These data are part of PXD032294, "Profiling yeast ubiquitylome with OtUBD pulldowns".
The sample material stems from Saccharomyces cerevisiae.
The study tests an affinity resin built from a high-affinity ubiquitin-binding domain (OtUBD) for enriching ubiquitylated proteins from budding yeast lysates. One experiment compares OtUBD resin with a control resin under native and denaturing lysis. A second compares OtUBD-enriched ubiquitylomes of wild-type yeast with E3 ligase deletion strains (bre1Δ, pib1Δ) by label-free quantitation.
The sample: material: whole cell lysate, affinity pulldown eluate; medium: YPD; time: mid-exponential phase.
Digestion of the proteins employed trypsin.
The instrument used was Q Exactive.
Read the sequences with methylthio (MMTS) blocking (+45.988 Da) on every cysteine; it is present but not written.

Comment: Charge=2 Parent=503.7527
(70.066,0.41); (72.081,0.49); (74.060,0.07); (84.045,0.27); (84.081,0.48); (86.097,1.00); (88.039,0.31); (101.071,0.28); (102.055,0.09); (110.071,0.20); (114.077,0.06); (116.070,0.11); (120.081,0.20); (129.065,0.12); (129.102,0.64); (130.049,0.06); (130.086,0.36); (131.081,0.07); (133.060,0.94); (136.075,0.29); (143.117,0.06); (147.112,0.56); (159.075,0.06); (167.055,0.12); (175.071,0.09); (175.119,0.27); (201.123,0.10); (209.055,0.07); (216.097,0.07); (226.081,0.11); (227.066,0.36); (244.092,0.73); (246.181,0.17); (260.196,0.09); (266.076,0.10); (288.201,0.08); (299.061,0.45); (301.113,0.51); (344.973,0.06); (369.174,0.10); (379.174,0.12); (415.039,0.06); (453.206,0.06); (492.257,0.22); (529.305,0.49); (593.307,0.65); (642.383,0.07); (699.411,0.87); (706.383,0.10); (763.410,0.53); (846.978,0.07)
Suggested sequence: DQGITLM[Oxidation]GR
Estimated confidence: confident, 99%
Could also be: none in contention
Elemental formula: C40H71N13O15S; Theoretical neutral mass: 1005.4913 Da; Intensity explained: 50%; Backbone bonds with an ion: 6 of 8; Protein: Sec sixty-one protein homolog (SSH1, P38353); Protein positions: 402-410; Protein's organism: Saccharomyces cerevisiae; Order taken from the database: D1-Q2, M7-G8
Peak assignments:
74.060,Imm-T
84.045,Imm-Q-NH3
86.097,Imm-L/I
88.039,a1
101.071,Imm-Q
175.119,y1
216.097,a2
226.081,b2-H2O
227.066,b2-NH3
244.092,b2
301.113,b3
379.174,y3
492.257,y4
529.305,y5-CH4SO
593.307,y5
699.411,y7-CH4SO
706.383,y6
763.410,y7